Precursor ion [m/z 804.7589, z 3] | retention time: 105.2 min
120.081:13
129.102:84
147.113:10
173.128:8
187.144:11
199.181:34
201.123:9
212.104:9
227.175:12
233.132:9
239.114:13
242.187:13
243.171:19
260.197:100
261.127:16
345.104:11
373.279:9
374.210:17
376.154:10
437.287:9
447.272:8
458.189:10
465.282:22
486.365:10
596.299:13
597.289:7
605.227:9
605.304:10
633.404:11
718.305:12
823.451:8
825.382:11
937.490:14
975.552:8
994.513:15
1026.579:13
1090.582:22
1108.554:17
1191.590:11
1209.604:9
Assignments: 120.081 [imm F], 187.144 [y3²⁺], 199.181 [a2], 212.104 [int. PN], 227.175 [b2], 233.132 [int. IM(ox)-CO], 239.114 [int. TH], 242.187 [y2-H2O], 243.171 [y2-NH3], 260.197 [y2], 261.127 [int. IM(ox)], 345.104 [int. DND], 373.279 [y3], 374.210 [int. IM(ox)L], 376.154 [int. DIM(ox)], 437.287 [a4], 447.272 [b4-H2O], 458.189 [int. LDND], 465.282 [b4], 486.365 [y4], 596.299 [b11-H2O²⁺], 605.304 [b11²⁺], 633.404 [y5], 823.451 [b7], 825.382 [b15-NH3²⁺], 937.490 [b8], 975.552 [y8], 994.513 [b9], 1026.579 [y9-CH4SO], 1090.582 [y9], 1108.554 [b10], 1191.590 [b11-H2O], 1209.604 [b11]
Candidate: IITHPNFNGNTLDNDIM(ox)LIKL, probability 99%
Chemical formula: C107H174N28O33S
Error: +1.2 ppm
Share of listed intensity explained: 79%
Cleavages seen: 13 of 20
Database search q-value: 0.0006
Protein match: Trypsin (P00761)
Protein's organism: Sus scrofa
Specificity: one end was not made by the enzyme
Order taken from the database: T3-H4, P5-F7, N14-I16, K20-L21

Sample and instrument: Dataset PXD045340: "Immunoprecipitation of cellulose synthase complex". Sample species: Arabidopsis thaliana. Sample conditions: material: seedlings; genotype: expressing LTi6b-GFP; treatment: control bait LTi6b-GFP; time: 10 days old; extract: GFP-Trap immunoprecipitation, on-bead trypsin digest. Proteins were proteolysed with trypsin. The instrument in this experiment was Q Exactive; ions were fragmented by HCD.